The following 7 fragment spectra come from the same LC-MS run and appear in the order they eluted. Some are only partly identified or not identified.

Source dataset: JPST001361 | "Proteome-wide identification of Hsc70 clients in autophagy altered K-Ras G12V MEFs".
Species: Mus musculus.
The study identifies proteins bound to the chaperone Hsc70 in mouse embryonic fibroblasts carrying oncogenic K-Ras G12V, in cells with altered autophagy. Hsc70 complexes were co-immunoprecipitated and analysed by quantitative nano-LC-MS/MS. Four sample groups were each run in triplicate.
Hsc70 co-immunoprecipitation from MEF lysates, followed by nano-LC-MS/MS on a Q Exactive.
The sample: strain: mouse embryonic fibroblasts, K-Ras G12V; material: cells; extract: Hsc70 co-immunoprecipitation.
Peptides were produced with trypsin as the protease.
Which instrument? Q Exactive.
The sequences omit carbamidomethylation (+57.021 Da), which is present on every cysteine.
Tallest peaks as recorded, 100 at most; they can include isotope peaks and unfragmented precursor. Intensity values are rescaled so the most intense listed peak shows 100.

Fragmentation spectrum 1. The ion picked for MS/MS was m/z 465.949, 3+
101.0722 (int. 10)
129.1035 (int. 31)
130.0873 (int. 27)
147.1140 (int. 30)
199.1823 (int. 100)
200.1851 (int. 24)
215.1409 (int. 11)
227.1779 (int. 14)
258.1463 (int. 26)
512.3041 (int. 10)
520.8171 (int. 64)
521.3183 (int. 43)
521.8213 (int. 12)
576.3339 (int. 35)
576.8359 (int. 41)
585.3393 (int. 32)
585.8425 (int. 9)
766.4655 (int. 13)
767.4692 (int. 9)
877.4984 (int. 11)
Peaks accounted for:
147.1140,y1
258.1463,b2
585.3393,b5
129.1035,y1-H2O
130.0873,y1-NH3
101.0722,imm. Q
Sequences that fit:
- KEKAQLLVNPQK (fairly confident)
Molecular formula: C62H110N18O18; Cleavages seen: 3 of 11

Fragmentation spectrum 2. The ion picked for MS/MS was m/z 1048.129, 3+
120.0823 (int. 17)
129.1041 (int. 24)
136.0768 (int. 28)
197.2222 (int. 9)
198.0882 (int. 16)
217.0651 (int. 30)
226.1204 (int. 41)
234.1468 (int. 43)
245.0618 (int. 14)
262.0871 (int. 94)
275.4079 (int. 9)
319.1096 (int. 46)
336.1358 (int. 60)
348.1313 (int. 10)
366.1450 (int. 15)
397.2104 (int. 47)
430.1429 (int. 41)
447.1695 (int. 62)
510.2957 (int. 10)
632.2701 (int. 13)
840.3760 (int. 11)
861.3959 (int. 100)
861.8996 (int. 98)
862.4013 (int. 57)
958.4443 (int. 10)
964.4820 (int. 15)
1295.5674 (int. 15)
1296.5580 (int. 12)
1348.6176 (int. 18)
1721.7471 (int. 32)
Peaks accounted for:
234.1468,y2
397.2104,y3
510.2957,y4
964.4820,y8
861.3959,y15(2+)
1348.6176,y23(2+)
262.0871,b2
319.1096,b3
447.1695,b4
129.1041,y1-H2O
198.0882,b2-CH4SO
245.0618,b2-NH3
430.1429,b4-NH3
226.1204,internal-QP
632.2701,internal-PQENY
120.0823,imm. F
136.0768,imm. Y
861.8996,y15(2+) M+1
862.4013,y15(2+) M+2
Sequences that fit:
- M[Oxidation]NGQPQENYKNTPPTMDTDGSYFLYSK (fairly confident)
Molecular formula: C136H200N34O48S2; Cleavages seen: 8 of 26

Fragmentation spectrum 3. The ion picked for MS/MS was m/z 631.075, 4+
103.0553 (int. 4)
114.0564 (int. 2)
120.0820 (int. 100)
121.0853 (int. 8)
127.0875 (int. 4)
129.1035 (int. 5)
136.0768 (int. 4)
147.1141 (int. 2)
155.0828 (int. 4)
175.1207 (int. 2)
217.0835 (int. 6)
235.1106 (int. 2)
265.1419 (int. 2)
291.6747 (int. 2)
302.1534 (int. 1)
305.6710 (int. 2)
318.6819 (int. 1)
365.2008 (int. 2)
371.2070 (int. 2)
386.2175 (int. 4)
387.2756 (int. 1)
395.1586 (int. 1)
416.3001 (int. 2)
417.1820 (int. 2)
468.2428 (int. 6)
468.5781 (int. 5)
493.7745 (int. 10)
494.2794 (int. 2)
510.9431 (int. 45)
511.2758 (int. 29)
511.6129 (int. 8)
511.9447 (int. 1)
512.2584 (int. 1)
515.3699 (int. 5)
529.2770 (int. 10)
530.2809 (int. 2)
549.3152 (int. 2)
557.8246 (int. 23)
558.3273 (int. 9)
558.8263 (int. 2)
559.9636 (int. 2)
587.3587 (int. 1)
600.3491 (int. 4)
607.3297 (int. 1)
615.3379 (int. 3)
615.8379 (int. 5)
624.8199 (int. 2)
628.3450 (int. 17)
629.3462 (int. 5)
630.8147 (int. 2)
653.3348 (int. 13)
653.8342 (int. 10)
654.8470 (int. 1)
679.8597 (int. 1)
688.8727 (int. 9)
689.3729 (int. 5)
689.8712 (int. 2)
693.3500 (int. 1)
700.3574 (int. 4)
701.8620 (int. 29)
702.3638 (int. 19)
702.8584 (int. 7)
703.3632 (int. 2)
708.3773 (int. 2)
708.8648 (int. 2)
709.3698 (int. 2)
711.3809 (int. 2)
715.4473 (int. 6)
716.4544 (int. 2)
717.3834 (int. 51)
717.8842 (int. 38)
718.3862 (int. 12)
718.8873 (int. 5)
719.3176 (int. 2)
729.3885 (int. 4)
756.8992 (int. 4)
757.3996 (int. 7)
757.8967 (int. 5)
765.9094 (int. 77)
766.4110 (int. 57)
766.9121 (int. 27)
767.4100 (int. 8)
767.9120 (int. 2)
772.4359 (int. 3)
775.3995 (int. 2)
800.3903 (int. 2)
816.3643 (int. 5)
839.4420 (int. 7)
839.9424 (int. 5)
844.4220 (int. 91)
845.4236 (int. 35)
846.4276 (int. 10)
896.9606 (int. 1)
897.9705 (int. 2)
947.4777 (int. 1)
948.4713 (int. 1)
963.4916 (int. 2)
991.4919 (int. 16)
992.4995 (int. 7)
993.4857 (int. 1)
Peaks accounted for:
175.1207,y1
772.4359,y7
765.9094,y14(2+)
839.4420,y15(2+)
844.4220,b7
991.4919,b8
756.8992,y14-H2O(2+)
757.3996,y14-NH3(2+)
963.4916,a8
120.0820,imm. F
121.0853,imm. F M+1
757.8967,y14-NH3(2+) M+1
766.4110,y14(2+) M+1
766.9121,y14(2+) M+2
767.4100,y14(2+) M+3
839.9424,y15(2+) M+1
845.4236,b7 M+1
846.4276,b7 M+2
992.4995,b8 M+1
Sequences that fit:
- AFPFHLMFDSNMVVLQLGEGLR (tentative)

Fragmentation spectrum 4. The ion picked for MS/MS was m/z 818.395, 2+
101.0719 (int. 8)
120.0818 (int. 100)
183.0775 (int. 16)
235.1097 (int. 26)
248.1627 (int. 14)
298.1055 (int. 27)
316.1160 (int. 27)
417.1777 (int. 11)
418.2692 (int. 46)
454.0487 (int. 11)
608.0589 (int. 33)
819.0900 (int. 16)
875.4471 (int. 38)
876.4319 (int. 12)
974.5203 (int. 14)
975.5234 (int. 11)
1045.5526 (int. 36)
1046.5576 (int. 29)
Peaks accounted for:
248.1627,y2
418.2692,y4
875.4471,y8
974.5203,y9
1045.5526,y10
316.1160,b3
183.0775,b2-H2O
298.1055,b3-H2O
101.0719,imm. Q
120.0818,imm. F
975.5234,y9 M+1
1046.5576,y10 M+1
Sequences that fit:
- EADFQAVDNEVGLTK (fairly confident)
Molecular formula: C70H110N18O27; Cleavages seen: 6 of 14

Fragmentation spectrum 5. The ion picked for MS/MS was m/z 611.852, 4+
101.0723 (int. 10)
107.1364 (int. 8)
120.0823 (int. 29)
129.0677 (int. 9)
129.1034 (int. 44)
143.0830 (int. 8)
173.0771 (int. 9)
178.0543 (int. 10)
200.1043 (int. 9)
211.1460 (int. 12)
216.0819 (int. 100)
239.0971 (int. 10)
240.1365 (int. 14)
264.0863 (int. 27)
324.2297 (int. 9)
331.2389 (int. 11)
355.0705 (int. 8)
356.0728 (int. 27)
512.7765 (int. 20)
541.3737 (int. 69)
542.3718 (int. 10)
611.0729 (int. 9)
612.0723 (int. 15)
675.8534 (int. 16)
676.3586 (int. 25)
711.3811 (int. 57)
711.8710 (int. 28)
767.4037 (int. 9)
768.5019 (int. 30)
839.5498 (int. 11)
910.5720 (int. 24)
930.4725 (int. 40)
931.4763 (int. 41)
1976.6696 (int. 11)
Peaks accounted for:
331.2389,y3
541.3737,y5
768.5019,y8
839.5498,y9
910.5720,y10
512.7765,b9(2+)
675.8534,b12(2+)
711.3811,b13(2+)
129.1034,y1-H2O
240.1365,b2-H2O
200.1043,internal-AAG
324.2297,internal-PIL
101.0723,imm. Q
542.3718,y5 M+1
676.3586,b12(2+) M+1
Sequences that fit:
- EKPGRDVLEPTQALAAGAVPILAK (fairly confident)
Molecular formula: C109H186N30O33; Cleavages seen: 8 of 23

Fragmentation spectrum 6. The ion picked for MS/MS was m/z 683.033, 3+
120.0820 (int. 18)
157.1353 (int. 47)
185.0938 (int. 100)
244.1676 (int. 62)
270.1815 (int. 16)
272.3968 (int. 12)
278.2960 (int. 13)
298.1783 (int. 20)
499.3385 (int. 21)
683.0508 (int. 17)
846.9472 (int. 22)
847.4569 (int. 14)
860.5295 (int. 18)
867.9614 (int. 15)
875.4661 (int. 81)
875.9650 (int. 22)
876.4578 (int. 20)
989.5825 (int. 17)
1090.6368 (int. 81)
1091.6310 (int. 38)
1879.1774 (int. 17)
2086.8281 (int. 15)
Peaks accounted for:
244.1676,y2
499.3385,y4
860.5295,y7
989.5825,y8
1090.6368,y9
846.9472,y15(2+)
875.4661,y16(2+)
185.0938,b2
298.1783,b3
270.1815,a3
875.9650,y16(2+) M+1
1091.6310,y9 M+1
Sequences that fit:
- [Acetyl]-AALGSSSQNVTEYVVRVPK (fairly confident)
Molecular formula: C89H147N25O30; Cleavages seen: 8 of 18

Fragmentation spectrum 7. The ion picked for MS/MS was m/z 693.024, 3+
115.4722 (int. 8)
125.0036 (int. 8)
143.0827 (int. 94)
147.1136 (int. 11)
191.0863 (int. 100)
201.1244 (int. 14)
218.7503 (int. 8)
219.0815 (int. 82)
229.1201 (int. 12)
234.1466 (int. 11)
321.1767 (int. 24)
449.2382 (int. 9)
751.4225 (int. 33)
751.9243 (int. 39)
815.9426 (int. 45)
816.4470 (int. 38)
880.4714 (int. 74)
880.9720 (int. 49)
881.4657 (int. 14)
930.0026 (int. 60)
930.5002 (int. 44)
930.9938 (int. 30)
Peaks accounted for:
147.1136,y1
234.1466,y2
321.1767,y3
449.2382,y4
751.4225,y15(2+)
815.9426,y16(2+)
880.4714,y17(2+)
930.0026,y18(2+)
219.0815,b2
191.0863,a2
143.0827,internal-AA
201.1244,internal-VE-CO
229.1201,internal-VE
751.9243,y15(2+) M+1
816.4470,y16(2+) M+1
880.9720,y17(2+) M+1
881.4657,y17(2+) M+2
930.5002,y18(2+) M+1
930.9938,y18(2+) M+2
Sequences that fit:
- SMVEEGTGLRLLEAAAQSSK (fairly confident)
Molecular formula: C86H149N25O32S; Cleavages seen: 8 of 19